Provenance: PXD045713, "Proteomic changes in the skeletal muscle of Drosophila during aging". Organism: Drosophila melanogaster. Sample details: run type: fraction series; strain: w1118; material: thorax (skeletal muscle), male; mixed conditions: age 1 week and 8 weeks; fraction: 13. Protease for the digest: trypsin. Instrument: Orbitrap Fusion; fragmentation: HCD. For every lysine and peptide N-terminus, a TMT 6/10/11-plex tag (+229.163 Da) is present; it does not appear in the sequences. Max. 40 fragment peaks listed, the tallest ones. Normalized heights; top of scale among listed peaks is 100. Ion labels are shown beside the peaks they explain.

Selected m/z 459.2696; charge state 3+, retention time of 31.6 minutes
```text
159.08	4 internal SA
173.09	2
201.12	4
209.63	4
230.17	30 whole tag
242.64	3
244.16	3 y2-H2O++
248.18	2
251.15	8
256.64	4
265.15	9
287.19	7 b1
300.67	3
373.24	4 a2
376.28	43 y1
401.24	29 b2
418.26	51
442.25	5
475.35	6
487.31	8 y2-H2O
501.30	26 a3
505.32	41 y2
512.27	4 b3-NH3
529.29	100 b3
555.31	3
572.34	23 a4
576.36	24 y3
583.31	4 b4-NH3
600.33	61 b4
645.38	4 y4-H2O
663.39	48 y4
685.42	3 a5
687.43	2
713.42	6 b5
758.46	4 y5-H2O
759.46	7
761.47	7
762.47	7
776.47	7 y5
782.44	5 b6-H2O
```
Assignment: GNQALSAEK, 99%
PTMs: only the fixed ones
Formula: C53[13C]8H104N14[15N]2O19
Error: -0.2 ppm
Backbone bonds with an ion: 8 of 8
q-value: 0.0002
Source protein: Stress-induced-phosphoprotein 1 (Stip1, Q9VPN5)
Position in protein: 11-19
Protein's organism: Drosophila melanogaster
Residues the ladder does not order: none